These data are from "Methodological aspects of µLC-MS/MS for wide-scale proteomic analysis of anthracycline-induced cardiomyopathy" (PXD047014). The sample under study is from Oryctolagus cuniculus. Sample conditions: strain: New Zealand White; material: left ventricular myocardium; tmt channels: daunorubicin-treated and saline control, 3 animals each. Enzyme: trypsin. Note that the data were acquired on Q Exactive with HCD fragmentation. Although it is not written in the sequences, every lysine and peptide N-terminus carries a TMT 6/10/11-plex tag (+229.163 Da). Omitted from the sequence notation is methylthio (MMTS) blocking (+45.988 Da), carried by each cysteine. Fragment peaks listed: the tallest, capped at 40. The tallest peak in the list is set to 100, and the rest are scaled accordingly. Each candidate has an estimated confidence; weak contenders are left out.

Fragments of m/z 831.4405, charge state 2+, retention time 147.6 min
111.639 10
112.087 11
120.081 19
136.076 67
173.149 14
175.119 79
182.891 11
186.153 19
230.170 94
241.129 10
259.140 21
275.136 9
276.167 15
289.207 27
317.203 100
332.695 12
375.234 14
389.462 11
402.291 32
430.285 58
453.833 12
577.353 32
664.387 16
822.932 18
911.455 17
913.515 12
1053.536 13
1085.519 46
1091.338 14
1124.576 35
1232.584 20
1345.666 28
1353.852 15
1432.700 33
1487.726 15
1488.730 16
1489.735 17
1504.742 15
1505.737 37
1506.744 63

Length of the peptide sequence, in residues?
A total of 14 residues.

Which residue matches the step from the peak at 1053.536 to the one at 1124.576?
The gap comes to 71.040. The residue that fits is alanine (A), residue mass 71.037.

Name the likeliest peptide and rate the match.
* SLFSSGSGTAYVTR: 99%

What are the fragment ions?
mz,ion
112.09,immonium R-NH3
120.08,immonium F
136.08,immonium Y
175.12,y1
230.17,cleaved tag
259.14,y2-NH3
276.17,y2
289.21,a1
317.20,b1
375.23,y3
402.29,a2
430.29,b2
577.35,b3
664.39,b4
822.93,parent-NH3 2+
911.46,y9
1053.54,b9
1085.52,y11
1124.58,b10
1232.58,y12
1345.67,y13

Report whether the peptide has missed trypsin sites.
No site was missed.